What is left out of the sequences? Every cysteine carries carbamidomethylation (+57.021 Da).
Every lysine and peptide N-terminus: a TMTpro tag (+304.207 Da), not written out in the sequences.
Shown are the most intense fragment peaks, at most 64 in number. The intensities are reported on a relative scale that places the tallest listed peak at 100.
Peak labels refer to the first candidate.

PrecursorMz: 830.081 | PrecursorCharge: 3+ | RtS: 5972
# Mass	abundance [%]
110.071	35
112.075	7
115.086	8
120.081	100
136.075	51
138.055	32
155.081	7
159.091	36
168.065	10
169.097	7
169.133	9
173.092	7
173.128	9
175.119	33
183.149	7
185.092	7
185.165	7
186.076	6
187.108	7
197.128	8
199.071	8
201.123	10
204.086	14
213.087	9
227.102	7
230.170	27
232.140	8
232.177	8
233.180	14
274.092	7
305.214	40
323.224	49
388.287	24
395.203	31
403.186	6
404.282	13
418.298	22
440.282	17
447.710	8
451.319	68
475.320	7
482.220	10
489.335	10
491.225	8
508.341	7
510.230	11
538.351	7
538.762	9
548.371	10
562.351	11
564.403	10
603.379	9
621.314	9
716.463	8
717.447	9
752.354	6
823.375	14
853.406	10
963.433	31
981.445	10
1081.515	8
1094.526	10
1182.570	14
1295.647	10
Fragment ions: imm Y (136.075), y1 (175.119), y2 (232.140), intact tag (305.214), y3 (395.203), y4 (510.230), b4 (621.314), y6 (752.354), b6 (823.375), y7 (853.406), b8-H2O (963.433), b8 (981.445), y9 (1081.515), b9 (1094.526), y10 (1182.570), y11 (1295.647)
Sequence: GGSDSDASLVITDLTLEDYGR (99%)
Molecular formula: C99[13C]7H171N25[15N]2O41
Monoisotopic mass: 2487.2301 Da
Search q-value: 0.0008
Protein match: Hyaluronan and proteoglycan link protein 1 (HAPLN1, P10915)
Location: 116-136
Protein's organism: Homo sapiens

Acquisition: Species sampled: Homo sapiens. Protease used: trypsin. Fragment spectra were generated by HCD and measured on Orbitrap Exploris 480.